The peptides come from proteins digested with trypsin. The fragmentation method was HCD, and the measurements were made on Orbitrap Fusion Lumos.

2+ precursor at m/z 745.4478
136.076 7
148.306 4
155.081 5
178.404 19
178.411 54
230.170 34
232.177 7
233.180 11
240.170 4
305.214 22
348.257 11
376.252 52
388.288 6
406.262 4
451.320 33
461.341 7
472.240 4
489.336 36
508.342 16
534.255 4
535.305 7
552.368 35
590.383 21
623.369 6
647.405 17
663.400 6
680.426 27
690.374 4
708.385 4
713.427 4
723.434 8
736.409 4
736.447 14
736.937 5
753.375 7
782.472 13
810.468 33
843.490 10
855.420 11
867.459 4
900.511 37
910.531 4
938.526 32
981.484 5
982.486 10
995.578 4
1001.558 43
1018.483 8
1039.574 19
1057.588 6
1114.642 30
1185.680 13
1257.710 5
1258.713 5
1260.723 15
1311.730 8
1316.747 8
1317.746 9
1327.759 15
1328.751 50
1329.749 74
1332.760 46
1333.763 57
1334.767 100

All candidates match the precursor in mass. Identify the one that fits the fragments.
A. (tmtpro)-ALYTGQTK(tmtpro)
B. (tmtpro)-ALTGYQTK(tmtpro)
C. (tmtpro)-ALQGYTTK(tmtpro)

The peptide is (tmtpro)-ALTGYQTK(tmtpro) (B). The number of matched b and y ions is 10 for A, 14 for B and 8 for C.

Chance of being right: 99%
Ions assigned:
Imm-Y 136.076
tag ion 305.214
a1 348.257
b1 376.252
y1 451.320
a2 461.341
b2 489.336
y2 552.368
b3 590.383
b4 647.405
y3-NH3 663.400
y3 680.426
parent-H2O++ 736.447
parent-NH3++ 736.937
a5 782.472
b5 810.468
y4 843.490
y5 900.511
a6 910.531
b6 938.526
y6 1001.558
b7 1039.574
y7 1114.642